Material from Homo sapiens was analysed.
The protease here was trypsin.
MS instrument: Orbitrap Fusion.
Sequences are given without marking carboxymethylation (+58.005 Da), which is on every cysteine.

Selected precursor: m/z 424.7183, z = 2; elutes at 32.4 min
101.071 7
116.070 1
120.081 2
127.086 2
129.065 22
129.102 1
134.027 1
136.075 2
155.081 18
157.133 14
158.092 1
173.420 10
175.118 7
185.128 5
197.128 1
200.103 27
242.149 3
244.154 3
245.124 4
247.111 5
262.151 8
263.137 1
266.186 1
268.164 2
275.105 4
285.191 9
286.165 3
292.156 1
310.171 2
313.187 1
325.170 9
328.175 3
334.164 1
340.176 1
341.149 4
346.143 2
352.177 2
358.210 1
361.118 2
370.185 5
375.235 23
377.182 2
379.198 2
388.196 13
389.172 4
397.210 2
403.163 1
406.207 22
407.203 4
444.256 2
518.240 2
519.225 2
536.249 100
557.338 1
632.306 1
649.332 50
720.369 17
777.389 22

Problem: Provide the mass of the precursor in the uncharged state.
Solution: 847.422 Da; that is (m/z − 1.00728) times 2.

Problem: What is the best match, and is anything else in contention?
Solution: AGALCLSR, 0.99

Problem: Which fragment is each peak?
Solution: y1 at 175.118 | y2 at 262.151 | y3 at 375.235 | y4 at 536.249 | y5 at 649.332 | y5^2+ at 325.170 | y6 at 720.369 | y7 at 777.389 | b2 at 129.065 | b3 at 200.103 | b4 at 313.187 | y1-NH3 at 158.092 | y2-NH3 at 245.124 | y3-NH3 at 358.210 | y4-H2O at 518.240 | y4-NH3 at 519.225 | y5-NH3 at 632.306 | y6-NH3^2+ at 352.177 | a2 at 101.071 | a4 at 285.191 | internal AL-CO at 157.133 | internal AL at 185.128 | internal GAL at 242.149 | internal LC-CO at 247.111 | internal LC at 275.105 | internal ALC at 346.143 | internal GALC at 403.163

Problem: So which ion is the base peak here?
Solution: m/z 536.249, ion y4, the last 4 residues (CLSR), charge 1+.

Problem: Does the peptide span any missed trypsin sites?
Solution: None were missed.

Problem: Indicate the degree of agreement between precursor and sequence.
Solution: The calculated m/z is 424.7184, so the error is -0.2 ppm.

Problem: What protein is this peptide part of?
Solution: Alpha-2-macroglobulin (A2M, Q7SIH1, Bos taurus), residues 769 to 776.